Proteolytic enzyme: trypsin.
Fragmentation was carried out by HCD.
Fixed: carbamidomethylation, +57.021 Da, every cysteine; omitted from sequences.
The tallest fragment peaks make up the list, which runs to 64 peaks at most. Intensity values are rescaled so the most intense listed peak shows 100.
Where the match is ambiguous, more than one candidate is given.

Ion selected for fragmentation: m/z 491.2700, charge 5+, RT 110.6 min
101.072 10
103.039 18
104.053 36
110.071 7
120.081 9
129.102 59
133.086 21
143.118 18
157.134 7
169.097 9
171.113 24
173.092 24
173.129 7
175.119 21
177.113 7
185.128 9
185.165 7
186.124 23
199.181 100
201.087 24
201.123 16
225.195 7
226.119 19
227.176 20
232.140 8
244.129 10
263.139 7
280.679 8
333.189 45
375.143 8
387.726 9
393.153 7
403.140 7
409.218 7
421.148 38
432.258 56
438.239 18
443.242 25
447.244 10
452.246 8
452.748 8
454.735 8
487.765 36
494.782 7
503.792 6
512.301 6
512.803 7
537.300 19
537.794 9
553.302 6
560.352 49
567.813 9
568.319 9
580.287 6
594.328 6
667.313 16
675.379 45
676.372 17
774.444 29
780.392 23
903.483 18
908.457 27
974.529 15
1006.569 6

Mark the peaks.
175.12: y1
232.14: y2
333.19: y3
432.26: y4
560.35: y5
280.68: y5 2+
675.38: y6
774.44: y7
387.73: y7 2+
903.48: y8
452.25: y8 2+
974.53: y9
487.77: y9 2+
537.30: y10 2+
594.33: y11 2+
227.18: b2
447.24: b9 2+
1006.57: b10
503.79: b10 2+
567.81: b11 2+
443.24: y8-H2O 2+
438.24: b9-H2O 2+
494.78: b10-H2O 2+
199.18: a2
143.12: int IG-CO
171.11: int IG
173.09: int AE-CO
173.13: int SI-CO
201.09: int AE
201.12: int SI
244.13: int KD
409.22: int HASI
101.07: Imm-Q
104.05: Imm-M
110.07: Imm-H
452.75: y8 2+ isotope
568.32: b11 2+ isotope

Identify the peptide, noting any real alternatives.
IIGAKDHASIQMNVAEVDKVTGR (fairly high)